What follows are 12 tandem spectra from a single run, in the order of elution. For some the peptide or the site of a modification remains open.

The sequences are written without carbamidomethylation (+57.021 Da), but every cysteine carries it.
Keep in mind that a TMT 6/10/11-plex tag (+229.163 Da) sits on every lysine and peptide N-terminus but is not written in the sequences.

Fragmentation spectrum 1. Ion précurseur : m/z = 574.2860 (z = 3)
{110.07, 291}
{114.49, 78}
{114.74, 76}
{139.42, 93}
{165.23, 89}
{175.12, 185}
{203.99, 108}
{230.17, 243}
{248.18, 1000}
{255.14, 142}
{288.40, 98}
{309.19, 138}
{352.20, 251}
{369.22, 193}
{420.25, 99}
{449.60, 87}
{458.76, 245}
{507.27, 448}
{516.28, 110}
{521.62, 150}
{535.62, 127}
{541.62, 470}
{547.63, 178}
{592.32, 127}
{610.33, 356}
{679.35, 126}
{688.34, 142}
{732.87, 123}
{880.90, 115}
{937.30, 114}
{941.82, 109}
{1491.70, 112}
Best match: unknown

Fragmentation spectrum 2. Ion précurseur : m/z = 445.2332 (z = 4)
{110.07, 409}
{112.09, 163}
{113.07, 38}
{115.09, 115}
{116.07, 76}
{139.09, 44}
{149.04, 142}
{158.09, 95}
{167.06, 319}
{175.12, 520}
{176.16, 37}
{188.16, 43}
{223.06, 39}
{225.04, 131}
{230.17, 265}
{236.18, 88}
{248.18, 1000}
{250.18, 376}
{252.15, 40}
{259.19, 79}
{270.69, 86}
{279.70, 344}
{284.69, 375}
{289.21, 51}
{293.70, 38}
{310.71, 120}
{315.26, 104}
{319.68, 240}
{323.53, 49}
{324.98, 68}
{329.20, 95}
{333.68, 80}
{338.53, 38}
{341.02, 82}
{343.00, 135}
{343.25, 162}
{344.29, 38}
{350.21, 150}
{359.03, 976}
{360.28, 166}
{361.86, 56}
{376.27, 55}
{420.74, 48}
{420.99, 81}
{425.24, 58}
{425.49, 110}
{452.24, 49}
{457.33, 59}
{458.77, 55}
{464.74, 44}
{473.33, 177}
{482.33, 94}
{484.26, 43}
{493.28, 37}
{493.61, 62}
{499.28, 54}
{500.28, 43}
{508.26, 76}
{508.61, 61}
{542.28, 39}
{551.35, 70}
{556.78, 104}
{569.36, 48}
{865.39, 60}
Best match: unassigned

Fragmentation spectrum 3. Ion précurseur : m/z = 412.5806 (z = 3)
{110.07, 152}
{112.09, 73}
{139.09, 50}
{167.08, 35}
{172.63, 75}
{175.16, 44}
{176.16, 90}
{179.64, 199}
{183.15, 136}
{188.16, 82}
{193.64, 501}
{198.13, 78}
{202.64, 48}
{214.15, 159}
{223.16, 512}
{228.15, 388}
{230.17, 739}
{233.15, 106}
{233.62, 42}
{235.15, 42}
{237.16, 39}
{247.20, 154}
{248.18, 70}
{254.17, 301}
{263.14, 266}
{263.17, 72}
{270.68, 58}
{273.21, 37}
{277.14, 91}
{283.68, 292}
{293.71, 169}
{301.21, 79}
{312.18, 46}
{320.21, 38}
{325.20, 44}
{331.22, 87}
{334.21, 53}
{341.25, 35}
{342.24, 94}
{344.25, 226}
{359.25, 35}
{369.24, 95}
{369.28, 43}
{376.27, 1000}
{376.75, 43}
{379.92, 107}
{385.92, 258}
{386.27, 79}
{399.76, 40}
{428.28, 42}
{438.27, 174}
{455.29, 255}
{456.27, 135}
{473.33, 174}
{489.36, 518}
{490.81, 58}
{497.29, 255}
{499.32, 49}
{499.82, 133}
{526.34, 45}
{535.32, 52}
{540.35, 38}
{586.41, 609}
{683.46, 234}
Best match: M(+15.99)AAMPLK (prob. 20%) / MAAM(+15.99)PLK (prob. 10%)
The site of the modification is ambiguous.
Annotation under the best match:
  376.27 y1
  489.36 y2
  586.41 y3
  293.71 y3(2+)
  359.25 y1-NH3
  230.17 tag ion

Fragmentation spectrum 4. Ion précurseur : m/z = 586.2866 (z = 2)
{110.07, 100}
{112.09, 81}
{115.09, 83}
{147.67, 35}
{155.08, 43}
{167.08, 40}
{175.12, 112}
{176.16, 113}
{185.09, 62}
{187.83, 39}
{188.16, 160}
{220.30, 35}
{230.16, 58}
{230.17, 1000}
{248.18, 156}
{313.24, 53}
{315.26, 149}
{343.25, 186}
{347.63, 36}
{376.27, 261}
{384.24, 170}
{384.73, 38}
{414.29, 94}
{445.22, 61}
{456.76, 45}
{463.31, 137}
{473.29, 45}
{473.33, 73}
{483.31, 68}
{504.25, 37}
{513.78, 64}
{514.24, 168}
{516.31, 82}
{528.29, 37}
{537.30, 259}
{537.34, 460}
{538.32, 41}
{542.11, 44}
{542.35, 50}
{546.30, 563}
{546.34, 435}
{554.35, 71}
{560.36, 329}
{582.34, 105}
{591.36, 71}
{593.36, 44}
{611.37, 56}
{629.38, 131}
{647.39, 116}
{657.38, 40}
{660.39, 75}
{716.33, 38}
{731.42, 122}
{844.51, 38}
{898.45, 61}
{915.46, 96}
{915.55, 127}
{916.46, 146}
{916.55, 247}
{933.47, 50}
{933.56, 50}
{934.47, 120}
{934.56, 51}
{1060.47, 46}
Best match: LAQDPY(+79.97)R (prob. 40%)
Annotation:
  175.12 y1
  343.25 b1
  414.29 b2
  542.35 b3
  657.38 b4
  315.26 a1
  629.38 a4
  537.30 p-H3PO4(2+)
  112.09 imm R-NH3
  230.17 tag ion

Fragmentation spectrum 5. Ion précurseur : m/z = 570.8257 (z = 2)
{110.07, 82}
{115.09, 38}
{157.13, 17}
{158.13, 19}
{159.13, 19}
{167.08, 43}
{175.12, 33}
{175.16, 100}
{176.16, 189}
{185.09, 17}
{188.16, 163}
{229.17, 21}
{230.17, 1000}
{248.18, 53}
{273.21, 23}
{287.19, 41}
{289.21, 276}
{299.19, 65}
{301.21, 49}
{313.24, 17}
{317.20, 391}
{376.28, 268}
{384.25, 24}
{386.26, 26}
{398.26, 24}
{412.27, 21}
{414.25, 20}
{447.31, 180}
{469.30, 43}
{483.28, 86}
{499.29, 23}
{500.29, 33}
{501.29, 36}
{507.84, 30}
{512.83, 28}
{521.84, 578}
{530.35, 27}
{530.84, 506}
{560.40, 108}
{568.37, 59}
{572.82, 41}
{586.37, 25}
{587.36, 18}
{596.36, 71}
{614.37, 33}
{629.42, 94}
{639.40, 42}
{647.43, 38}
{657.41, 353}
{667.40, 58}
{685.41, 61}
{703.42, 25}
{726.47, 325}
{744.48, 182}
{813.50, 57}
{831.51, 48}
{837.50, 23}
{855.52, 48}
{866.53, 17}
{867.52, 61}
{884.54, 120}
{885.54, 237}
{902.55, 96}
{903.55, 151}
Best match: none found

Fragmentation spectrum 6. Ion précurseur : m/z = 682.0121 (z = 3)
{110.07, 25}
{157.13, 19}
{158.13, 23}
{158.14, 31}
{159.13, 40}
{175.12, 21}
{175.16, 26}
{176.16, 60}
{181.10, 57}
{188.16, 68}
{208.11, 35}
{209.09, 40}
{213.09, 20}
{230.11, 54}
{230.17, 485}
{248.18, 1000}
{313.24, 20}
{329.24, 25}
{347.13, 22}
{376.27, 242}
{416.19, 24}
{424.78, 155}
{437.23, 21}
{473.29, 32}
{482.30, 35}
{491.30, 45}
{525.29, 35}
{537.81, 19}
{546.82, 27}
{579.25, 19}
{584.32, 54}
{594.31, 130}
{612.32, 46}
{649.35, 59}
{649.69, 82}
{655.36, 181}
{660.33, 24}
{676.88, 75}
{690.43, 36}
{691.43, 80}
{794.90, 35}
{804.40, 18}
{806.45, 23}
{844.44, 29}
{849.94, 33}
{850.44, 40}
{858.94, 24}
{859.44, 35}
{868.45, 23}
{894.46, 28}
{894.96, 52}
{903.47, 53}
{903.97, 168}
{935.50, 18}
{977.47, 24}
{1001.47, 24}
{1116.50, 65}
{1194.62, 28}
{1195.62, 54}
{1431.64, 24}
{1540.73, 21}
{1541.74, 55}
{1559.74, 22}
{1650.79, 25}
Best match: FSILAPS(+79.97)FTS(+79.97)LDK (prob. 10%) / FSILAPS(+79.97)FT(+79.97)SLDK (prob. 10%) / FSILAPSFT(+79.97)S(+79.97)LDK (prob. 5%)
The site of the modification is ambiguous.
Annotation under the best match:
  376.27 y1
  491.30 y2
  690.43 b4
  473.29 y2-H2O
  1650.79 y12-NH3
  649.35 p-H3PO4(3+)
  230.17 tag ion
  649.69 p-H3PO4(3+) M+1

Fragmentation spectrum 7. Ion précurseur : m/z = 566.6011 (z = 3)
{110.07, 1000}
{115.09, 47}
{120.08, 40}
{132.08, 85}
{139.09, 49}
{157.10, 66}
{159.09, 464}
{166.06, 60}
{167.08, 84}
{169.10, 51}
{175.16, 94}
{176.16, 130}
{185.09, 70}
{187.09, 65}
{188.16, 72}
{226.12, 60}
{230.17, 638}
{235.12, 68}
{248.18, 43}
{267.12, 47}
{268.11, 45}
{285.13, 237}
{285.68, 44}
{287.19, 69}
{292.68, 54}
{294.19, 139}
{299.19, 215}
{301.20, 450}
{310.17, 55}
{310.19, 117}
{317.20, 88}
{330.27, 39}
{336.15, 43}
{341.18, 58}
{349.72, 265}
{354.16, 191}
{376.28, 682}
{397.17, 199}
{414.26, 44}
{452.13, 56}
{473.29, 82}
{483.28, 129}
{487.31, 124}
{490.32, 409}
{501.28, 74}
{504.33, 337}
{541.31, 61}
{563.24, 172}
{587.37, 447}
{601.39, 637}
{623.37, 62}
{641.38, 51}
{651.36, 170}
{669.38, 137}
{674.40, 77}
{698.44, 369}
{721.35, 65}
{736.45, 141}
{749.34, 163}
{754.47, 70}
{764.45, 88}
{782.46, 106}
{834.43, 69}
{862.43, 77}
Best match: unassigned

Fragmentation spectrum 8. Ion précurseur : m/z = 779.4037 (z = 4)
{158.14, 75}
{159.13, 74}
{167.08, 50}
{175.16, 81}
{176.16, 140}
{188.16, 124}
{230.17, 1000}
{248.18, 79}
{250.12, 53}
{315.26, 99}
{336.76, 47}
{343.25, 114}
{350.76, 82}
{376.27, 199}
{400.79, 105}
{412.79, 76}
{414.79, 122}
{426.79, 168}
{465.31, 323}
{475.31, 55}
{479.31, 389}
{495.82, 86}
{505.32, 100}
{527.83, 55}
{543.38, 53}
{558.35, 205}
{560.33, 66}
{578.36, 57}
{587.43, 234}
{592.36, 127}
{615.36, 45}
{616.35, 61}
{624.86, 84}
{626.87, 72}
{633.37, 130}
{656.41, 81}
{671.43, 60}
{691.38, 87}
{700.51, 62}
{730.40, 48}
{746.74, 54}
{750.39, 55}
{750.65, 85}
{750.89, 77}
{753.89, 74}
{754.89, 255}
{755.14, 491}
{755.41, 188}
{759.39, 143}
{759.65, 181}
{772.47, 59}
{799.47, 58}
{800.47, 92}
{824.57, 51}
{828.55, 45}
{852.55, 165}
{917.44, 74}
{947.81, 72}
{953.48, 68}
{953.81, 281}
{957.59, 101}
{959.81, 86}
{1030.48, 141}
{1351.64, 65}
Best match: unidentified

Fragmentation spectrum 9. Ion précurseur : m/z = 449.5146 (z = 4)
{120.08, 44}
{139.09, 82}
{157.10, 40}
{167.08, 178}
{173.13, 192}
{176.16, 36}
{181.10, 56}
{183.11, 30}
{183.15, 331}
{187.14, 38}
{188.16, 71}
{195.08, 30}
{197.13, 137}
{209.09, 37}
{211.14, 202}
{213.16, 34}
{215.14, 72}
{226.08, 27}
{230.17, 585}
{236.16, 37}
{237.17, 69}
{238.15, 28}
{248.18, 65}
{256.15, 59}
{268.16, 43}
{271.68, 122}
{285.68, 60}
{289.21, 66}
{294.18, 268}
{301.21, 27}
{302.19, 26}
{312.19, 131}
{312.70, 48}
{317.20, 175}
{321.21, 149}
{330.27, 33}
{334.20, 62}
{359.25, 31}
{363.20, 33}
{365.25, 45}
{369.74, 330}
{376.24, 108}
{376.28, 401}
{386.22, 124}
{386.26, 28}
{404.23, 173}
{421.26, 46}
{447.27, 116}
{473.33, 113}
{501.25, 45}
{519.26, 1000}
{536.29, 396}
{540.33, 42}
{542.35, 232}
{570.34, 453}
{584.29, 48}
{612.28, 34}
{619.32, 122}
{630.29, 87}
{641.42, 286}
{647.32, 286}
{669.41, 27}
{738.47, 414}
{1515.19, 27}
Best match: no confident match

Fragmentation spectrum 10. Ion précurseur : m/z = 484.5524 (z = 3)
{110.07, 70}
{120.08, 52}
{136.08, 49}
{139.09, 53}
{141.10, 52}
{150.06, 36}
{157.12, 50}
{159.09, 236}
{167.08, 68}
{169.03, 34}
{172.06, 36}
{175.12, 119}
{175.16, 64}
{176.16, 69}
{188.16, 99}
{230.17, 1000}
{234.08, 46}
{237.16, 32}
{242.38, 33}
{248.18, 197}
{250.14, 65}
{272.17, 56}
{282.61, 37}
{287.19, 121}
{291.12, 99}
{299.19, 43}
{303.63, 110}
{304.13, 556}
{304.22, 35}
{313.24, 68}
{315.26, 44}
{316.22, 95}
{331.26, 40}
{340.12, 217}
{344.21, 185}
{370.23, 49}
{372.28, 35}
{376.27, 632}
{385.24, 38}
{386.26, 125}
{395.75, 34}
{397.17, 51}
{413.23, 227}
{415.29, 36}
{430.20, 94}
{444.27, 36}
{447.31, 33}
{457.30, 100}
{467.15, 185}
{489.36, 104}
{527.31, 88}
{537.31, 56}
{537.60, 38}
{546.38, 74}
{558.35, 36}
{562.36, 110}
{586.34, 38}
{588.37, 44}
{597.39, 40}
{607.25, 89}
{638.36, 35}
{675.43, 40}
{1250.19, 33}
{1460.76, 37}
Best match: none found

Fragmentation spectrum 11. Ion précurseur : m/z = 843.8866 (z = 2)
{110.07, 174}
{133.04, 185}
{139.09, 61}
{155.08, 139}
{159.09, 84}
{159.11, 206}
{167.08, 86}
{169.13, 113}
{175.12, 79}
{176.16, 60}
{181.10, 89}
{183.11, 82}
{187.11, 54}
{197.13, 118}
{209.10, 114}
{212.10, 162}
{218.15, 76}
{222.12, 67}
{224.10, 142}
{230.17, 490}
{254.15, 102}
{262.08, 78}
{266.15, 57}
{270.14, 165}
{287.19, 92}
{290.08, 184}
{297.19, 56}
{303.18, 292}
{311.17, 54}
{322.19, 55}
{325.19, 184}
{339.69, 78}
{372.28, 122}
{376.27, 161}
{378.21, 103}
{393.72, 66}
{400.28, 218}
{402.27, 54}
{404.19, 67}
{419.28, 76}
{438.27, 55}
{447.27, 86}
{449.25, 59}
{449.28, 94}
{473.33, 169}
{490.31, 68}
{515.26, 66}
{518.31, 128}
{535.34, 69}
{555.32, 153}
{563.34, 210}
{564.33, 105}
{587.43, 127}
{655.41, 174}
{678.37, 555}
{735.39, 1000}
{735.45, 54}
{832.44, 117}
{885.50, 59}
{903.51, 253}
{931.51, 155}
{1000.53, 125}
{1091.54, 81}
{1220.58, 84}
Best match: unassigned

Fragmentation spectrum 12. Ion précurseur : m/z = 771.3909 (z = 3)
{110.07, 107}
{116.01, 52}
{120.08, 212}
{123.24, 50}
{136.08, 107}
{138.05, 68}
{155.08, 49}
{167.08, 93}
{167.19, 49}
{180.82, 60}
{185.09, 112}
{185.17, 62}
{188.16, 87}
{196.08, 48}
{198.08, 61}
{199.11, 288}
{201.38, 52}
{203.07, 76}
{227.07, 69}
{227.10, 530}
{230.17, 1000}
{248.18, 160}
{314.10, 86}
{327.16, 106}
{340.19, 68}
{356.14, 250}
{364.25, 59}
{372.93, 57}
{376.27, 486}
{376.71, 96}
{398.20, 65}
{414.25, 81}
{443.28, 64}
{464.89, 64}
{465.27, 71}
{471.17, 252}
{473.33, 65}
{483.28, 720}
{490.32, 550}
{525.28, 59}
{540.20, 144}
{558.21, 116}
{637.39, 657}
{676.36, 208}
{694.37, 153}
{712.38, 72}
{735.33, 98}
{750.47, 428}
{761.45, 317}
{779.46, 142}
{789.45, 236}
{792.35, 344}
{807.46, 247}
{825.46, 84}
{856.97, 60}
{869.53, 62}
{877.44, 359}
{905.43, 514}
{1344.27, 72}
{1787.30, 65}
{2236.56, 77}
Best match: unidentified

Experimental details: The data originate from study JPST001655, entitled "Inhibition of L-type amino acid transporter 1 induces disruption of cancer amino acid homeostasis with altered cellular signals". The sample material stems from Homo sapiens. Phosphoproteomics of three human biliary tract cancer cell lines treated briefly with the LAT1 inhibitor JPH203 versus untreated controls. Cells were treated for 15 or 30 minutes to find immediate phosphorylation signaling changes. Sample details: material: biliary tract cancer cells; strain: KKU-100; time: 30 min; extract: Fe(III)-IMAC phosphopeptide enrichment. The proteins had been digested by trypsin. Mass spectrometer: Q Exactive.